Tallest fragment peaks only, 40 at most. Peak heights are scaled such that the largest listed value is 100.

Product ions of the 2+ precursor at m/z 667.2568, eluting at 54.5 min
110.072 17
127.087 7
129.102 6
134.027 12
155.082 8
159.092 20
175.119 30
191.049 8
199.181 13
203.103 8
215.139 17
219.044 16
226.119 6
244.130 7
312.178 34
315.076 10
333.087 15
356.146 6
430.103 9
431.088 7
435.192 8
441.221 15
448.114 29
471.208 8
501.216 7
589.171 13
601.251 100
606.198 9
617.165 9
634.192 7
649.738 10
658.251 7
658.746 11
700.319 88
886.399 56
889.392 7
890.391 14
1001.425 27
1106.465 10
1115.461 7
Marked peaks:
ion	m/z
immonium H	110.072
immonium W	159.092
y1	175.119
y2	312.178
b3-H2O	315.076
b3	333.087
b4-H2O	430.103
b4-NH3	431.088
y6-NH3^2+	435.192
y3	441.221
b4	448.114
y7^2+	501.216
y4	601.251
a5	606.198
b5-NH3	617.165
b5	634.192
parent-H2O^2+	658.251
parent-NH3^2+	658.746
y5	700.319
y6	886.399
y7	1001.425
ID: C[Carbamidomethyl]GN[Deamidated]DWVC[Carbamidomethyl]EHR (prob. 99%)
Modified residues: carbamidomethylation on C1, deamidation on N3 and carbamidomethylation on C7 | Formula: C53H76N18O19S2 | Monoisotopic mass: 1332.4976 Da | Precursor error: +1.1 ppm | Matched intensity: 74% | Bond coverage: 7 of 9 | Observed mass: 1332.499 Da | Residues the ladder does not order: C1-N3

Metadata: Species of origin: Homo sapiens. The study compares the metaproteome (human and bacterial proteins) of chewing-stimulated saliva from patients with periodontitis, patients with dental caries and orally healthy individuals, with 10 subjects per group. Each saliva sample was analysed once by shotgun proteomics. Sample conditions: material: stimulated saliva; extract: LysC and trypsin digest; method: nano-LC C18 reversed phase, Q Exactive HF, top12 DDA HCD. Peptides were fragmented with HCD.